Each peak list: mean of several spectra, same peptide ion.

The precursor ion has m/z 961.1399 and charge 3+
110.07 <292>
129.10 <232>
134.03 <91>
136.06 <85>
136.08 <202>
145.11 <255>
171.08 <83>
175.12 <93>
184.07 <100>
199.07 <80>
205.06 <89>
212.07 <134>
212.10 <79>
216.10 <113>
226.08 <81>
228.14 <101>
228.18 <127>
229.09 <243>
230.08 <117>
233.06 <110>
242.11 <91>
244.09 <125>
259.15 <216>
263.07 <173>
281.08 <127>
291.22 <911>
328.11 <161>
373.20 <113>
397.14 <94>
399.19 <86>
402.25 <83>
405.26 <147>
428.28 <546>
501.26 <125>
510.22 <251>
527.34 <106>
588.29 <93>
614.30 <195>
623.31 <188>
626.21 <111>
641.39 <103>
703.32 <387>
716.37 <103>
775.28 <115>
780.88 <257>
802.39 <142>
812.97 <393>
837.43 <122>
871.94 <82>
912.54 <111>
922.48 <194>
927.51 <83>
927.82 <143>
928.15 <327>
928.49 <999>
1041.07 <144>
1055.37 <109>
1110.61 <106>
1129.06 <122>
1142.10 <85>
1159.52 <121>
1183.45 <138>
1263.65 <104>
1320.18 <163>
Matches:
1. [iTRAQ4plex]-NNQSDVQNDK[iTRAQ4plex]ELS[Phospho]EGTLNVHK[iTRAQ4plex] 95%
Modified residues: an iTRAQ 4-plex tag on the N-terminus, an iTRAQ 4-plex tag on K10, phosphorylation on S13 and an iTRAQ 4-plex tag on K21 | Elemental formula: C108[13C]9H194N34[15N]3O45P | Calculated mass: 2880.3980 Da | Intensity explained: 57%
Ion assignments:
291.22,y1
428.28,y2
527.34,y3
641.39,y4
912.54,y7
259.15,b1
373.20,b2
501.26,b3
588.29,b4
703.32,b5
802.39,b6
1159.52,b9
716.37,b10++
780.88,b11++
837.43,b12++
1110.61,y9-H3PO4
812.97,y12-H3PO4++
927.51,y14-H3PO4++
1041.07,y16-H3PO4++
1142.10,y18-H3PO4++
871.94,b13-H3PO4++
1129.06,b18-H3PO4++
928.49,p-H3PO4+++
216.10,internal QS
228.14,internal VQ
230.08,internal ND
402.25,internal K[iTRAQ4plex]E
110.07,immonium H
145.11,whole tag

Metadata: Organism of origin: Plasmodium falciparum. The fragmentation method was HCD.